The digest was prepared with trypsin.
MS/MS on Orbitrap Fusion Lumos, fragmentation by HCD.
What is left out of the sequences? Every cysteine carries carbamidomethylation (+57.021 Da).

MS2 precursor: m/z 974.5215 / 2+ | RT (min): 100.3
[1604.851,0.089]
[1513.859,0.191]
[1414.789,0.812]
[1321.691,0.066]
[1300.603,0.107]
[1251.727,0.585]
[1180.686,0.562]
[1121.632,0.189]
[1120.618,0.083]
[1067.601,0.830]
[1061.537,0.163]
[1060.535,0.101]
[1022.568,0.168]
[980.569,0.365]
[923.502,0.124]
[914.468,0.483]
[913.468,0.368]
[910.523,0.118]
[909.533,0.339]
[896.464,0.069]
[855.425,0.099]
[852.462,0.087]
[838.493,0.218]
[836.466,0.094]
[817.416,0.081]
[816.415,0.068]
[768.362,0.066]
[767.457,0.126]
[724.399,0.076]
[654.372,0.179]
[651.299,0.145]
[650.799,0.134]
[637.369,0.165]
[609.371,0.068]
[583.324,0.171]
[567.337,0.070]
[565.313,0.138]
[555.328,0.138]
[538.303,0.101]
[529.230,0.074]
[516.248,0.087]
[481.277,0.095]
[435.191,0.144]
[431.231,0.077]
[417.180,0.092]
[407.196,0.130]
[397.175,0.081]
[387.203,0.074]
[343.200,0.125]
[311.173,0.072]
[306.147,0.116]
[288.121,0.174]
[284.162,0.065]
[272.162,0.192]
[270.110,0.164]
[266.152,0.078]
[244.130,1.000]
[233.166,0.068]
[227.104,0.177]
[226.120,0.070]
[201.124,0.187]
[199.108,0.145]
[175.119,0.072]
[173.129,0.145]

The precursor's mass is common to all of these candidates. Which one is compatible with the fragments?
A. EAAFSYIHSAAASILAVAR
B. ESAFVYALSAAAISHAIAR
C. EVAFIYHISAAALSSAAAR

B fits best. Count of matched b and y ions: 1 for A, 15 for B and 3 for C.

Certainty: 99%
Identified fragments:
* 175.119 = y1 +R
* 567.337 = y5
* 654.372 = y6 +S
* 767.457 = y7 +I
* 838.493 = y8 +A
* 909.533 = y9 +A
* 980.569 = y10 +A
* 1067.601 = y11 +S
* 1180.686 = y12 +L
* 1251.727 = y13 +A
* 1414.789 = y14 +Y
* 1513.859 = y15 +V
* 288.121 = b3 +ESA
* 435.191 = b4 +F
* 768.362 = b7 +VYA
* 270.110 = b3-H2O
* 417.180 = b4-H2O
* 516.248 = b5-H2O
* 407.196 = a4
* 173.129 = LS-CO internal
* 201.124 = LS internal
* 272.162 = ALS internal
* 306.147 = SAF internal
* 343.200 = ALSA internal